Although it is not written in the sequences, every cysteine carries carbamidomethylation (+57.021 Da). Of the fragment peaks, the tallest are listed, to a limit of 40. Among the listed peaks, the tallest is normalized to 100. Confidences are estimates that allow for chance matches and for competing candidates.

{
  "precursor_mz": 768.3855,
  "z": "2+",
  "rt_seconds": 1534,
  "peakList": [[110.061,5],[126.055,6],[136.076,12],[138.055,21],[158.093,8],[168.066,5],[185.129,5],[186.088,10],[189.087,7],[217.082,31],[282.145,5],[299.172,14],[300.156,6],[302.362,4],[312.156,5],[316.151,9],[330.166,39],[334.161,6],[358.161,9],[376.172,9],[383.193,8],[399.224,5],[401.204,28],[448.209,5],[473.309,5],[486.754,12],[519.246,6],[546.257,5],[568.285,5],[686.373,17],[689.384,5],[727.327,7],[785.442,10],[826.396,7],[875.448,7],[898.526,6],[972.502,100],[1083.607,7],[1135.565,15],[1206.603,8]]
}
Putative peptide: SELAYPGESEGGIVK, very strong, 99%
Modified residues: none
Elemental formula: C67H106N16O25
Calculated mass: 1534.7515 Da
Precursor mass error: +3.2 ppm
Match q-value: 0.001
Measured neutral mass: 1534.756 Da
Peak annotations: {"imm. Y": 136.076, "LA internal": 185.129, "a2+": 189.087, "b2+": 217.082, "b3-H2O+": 312.156, "b3+": 330.166, "b4-H2O+": 383.193, "b4+": 401.204, "y5+": 473.309, "y10++": 486.754, "b5-H2O+": 546.257, "y11++": 568.285, "y7+": 689.384, "y9+": 875.448, "y10+": 972.502, "y11+": 1135.565, "y12+": 1206.603}

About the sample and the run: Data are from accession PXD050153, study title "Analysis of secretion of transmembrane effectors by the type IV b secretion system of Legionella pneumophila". This one is from Legionella pneumophila. Peptides were generated by digestion with trypsin. MS instrument: Q Exactive | fragmentation: HCD.